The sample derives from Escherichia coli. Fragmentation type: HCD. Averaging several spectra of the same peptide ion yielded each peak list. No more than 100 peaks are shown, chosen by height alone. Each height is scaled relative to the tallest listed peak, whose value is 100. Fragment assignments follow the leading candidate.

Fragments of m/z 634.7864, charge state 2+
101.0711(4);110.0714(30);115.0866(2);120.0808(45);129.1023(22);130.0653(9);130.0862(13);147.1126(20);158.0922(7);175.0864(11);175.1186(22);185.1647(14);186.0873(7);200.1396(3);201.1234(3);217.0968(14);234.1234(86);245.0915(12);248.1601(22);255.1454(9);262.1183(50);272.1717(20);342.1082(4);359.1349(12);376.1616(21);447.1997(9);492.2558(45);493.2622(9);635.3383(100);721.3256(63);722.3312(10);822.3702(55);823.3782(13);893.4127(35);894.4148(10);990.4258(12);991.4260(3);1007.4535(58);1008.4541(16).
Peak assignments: y1 +R = 175.1186, y2 +P = 272.1717, y4 +GY = 492.2558, y7 +GGD = 721.3256, y8 +T = 822.3702, y9 +A = 893.4127, y10 +N = 1007.4535, b2 +NF = 262.1183, b3 +N = 376.1616, b4 +A = 447.1997, y1-NH3 = 158.0922, y2-NH3 = 255.1454, y10-NH3 = 990.4258, b2-NH3 = 245.0915, b3-NH3 = 359.1349, a2 = 234.1234, internal-NA = 186.0873, F immonium = 120.0808, y4 iso1 = 493.2622, y7 iso1 = 722.3312, y8 iso1 = 823.3782, y9 iso1 = 894.4148, y10-NH3 iso1 = 991.4260, y10 iso1 = 1008.4541
Interpretation: NFNATGGDGYPR, very strong, 99%
Cleavages seen: 7 of 11
Protein: Protein UshA (ushA, P07024)
Location: 497-508
Stretches of unproven order: N1-F2, G6-D8, G9-Y10